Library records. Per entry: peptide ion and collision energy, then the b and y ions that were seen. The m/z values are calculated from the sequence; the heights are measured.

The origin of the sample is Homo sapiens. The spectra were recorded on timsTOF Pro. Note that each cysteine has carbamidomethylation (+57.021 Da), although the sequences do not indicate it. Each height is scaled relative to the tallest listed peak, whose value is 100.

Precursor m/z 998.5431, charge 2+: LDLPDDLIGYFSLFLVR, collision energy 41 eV
274.187	100	y2
439.255	41	b4
534.340	60	y4
554.282	41	b5
647.424	77	y5
669.309	64	b6
734.456	57	y6
782.393	37	b7
881.524	63	y7
895.477	83	b8
952.499	39	b9
1044.588	50	y8
1101.609	57	y9
1557.831	8	y13

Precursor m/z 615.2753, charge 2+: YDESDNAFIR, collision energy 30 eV
279.098	100	b2
288.203	57	y2
408.140	47	b3
435.271	38	y3
495.172	42	b4
506.309	57	y4
610.199	22	b5
620.352	44	y5
735.378	53	y6
795.279	23	b7
822.410	92	y7
942.348	4	b8
951.453	80	y8
1066.480	50	y9

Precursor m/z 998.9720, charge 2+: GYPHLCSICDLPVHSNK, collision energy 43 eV
485.247	100	y4
568.288	37	b5
681.368	48	y6
728.318	71	b6
794.452	45	y7
928.435	69	b8
1203.492	8	b10
1269.626	54	y11

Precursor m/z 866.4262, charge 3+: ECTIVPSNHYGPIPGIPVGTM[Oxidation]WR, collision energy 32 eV
290.081	66	b2
391.128	73	b3
431.716	80	y7 2+
504.212	57	b4
565.295	70	y10 2+
603.281	73	b5
629.780	100	b11 2+
666.303	48	y5
698.874	76	y13 2+
734.848	47	b13 2+
780.406	66	y14 2+
811.885	80	b15 2+
862.424	30	y7
868.427	30	b16 2+
975.508	35	y8
997.999	48	y18 2+
1047.533	55	y19 2+
1104.075	31	y20 2+
1129.582	20	y10

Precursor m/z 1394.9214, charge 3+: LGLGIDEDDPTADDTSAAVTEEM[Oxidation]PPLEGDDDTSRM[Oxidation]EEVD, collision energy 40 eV
233.113	35	y2
491.198	35	y4
569.329	32	b6
638.234	34	y5
813.399	4	b8
881.367	23	y7
910.878	100	y16 2+
928.426	25	b9
982.415	20	y8
1048.917	33	y18 2+
1113.438	49	y19 2+
1163.962	29	y20 2+
1197.563	4	b12
1212.469	34	y10
1213.496	41	y21 2+
1249.015	35	y22 2+
1328.050	26	y24 2+
1384.517	19	y12
1427.617	23	b14
1513.559	9	y13

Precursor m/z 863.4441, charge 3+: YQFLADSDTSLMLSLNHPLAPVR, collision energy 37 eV
292.129	55	b2
439.198	100	b3
552.282	66	b4
552.320	91	y10 2+
608.862	60	y11 2+
623.319	60	b5
652.414	48	y6
674.382	50	y12 2+
774.440	40	y14 2+
789.473	19	y7
824.964	60	y15 2+
903.516	13	y8
925.993	58	y17 2+
983.507	50	y18 2+
1019.025	36	y19 2+
1075.567	58	y20 2+
1103.632	35	y10
1149.102	45	y21 2+
1347.757	32	y12

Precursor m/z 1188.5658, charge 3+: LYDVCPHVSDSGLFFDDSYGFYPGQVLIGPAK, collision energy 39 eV
372.224	75	y4
392.182	18	b3
485.308	73	y5
490.300	100	y10 2+
795.867	51	b14 2+
979.594	40	y10
984.461	37	b8
1142.657	39	y11
1189.589	9	y22 2+
1211.520	41	b21 2+
1509.810	76	y14